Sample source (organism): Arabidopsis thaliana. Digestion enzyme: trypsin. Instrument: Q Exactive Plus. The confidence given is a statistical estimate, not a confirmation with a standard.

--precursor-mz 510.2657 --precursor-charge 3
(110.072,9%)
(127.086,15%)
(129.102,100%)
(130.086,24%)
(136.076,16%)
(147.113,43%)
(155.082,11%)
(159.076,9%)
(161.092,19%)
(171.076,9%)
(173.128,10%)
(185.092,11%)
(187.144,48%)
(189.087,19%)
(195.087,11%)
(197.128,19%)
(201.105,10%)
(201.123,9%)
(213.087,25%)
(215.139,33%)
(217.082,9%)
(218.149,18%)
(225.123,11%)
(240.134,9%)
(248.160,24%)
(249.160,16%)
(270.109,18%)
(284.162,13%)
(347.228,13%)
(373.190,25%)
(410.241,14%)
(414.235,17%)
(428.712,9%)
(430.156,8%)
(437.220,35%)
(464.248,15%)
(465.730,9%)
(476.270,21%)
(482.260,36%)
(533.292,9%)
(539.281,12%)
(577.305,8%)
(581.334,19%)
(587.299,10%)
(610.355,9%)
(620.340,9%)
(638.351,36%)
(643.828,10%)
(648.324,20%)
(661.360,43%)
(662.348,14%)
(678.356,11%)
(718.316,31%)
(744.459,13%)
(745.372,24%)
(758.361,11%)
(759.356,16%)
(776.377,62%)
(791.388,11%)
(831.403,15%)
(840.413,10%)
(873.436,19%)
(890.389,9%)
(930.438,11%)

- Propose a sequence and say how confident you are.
  EIKEVGPDGQEVTK
Probability: 0.99

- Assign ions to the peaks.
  {"127.086": "int(GP-CO)", "129.102": "y1-H2O", "130.086": "y1-NH3", "147.113": "y1", "155.082": "int(GP)", "173.128": "int(VT-CO)", "185.092": "int(PD-CO)", "201.123": "int(VT)", "213.087": "int(PD)", "215.139": "a2", "225.123": "b2-H2O", "248.160": "y2", "270.109": "int(GPD)", "347.228": "y3", "414.235": "int(KEVG)", "430.156": "int(DGQE)", "437.220": "y8++", "465.730": "y9++", "476.270": "y4", "482.260": "b4-H2O", "581.334": "b5-H2O", "587.299": "y5-NH3", "638.351": "b6-H2O", "643.828": "y12++", "758.361": "y7-H2O", "759.356": "y7-NH3", "776.377": "y7", "873.436": "y8"}

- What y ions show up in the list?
  y1, y2, y3, y4, y7, y8, y9 and y12.

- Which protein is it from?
  Eukaryotic translation initiation factor 2 subunit alpha homolog (At2g40290, Q9SIZ2), residues 166 to 179.